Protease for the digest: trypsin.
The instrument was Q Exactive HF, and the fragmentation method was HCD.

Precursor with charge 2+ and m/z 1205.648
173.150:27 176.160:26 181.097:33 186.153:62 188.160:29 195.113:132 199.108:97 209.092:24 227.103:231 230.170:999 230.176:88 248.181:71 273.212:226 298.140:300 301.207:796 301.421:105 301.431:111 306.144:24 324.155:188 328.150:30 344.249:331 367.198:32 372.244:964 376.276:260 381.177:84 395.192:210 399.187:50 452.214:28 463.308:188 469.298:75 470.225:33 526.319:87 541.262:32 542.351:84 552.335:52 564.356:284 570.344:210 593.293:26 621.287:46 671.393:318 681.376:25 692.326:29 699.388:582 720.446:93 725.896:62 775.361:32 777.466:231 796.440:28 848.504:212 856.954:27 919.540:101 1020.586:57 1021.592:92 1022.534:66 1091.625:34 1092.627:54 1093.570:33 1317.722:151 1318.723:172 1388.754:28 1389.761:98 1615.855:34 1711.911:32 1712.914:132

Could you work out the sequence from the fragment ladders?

Precursor m/z = 1205.648, charge = 2+, neutral mass = 2409.281 Da.

Reading the y ions from the C-terminus, with water plus a proton (19.018) as the start:
y1 376.276: +357.258 = K(+229.16)
y2 463.308: +87.032 = S
y3 564.356: +101.048 = T
y? 720.446: +156.090 = a gap (could be R, or G + V, in either order)
y? 777.466: +57.020 = G
y? 848.504: +71.038 = A
y? 919.540: +71.036 = A
y? 1020.586: +101.046 = T
y? 1091.625: +71.039 = A
y? 1317.722: +226.097 = a gap (could be E + P, in either order)
y? 1388.754: +71.032 = A
y? 1711.911: +323.157 = a gap (could be H + W, in either order)
Step from the final y ion to the whole peptide (MH+): 698.38 = unidentified residues

Reading from the N-terminal end, the b series starts at a proton (1.007):
b1 301.207: +300.200 = A with the terminal +229.16
b2 372.244: +71.037 = A
b3 469.298: +97.054 = P
b4 570.344: +101.046 = T
b5 699.388: +129.044 = E
b6 796.440: +97.052 = P
b8 1022.534: +226.094 = a gap (could be E + P, in either order)
b9 1093.570: +71.036 = A

These singly charged ions give only part of the sequence: (+229.16)-AAPTEP[gap 226.094]A[gap 226.097]ATAAG[gap 156.090]TSK(+229.16).

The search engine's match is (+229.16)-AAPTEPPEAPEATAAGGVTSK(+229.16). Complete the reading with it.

226.094 = PE (calculated 226.095)
226.097 = PE (calculated 226.095)
156.090 = GV (calculated 156.090)
Total: 2409.279 Da calculated, 2409.281 Da from the precursor.

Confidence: 99%
Peak assignments:
376.28,y1
463.31,y2
564.36,y3
720.45,y5
777.47,y6
848.50,y7
919.54,y8
1020.59,y9
1091.63,y10
1317.72,y12
1388.75,y13
1711.91,y16
301.21,b1
372.24,b2
469.30,b3
570.34,b4
699.39,b5
796.44,b6
1022.53,b8
1093.57,b9
552.34,b4-H2O
681.38,b5-H2O
273.21,a1
344.25,a2
542.35,a4
671.39,a5
181.10,int PT-H2O
195.11,int PP
199.11,int PT
209.09,int EP-H2O
227.10,int EP
298.14,int PEA
306.14,int EPP-H2O
324.16,int EPP
328.15,int PTE
395.19,int PPEA
399.19,int APTE
470.23,int PEATA
541.26,int PEATAA
621.29,int PPEAPE
230.17,cleaved tag
1318.72,y12+i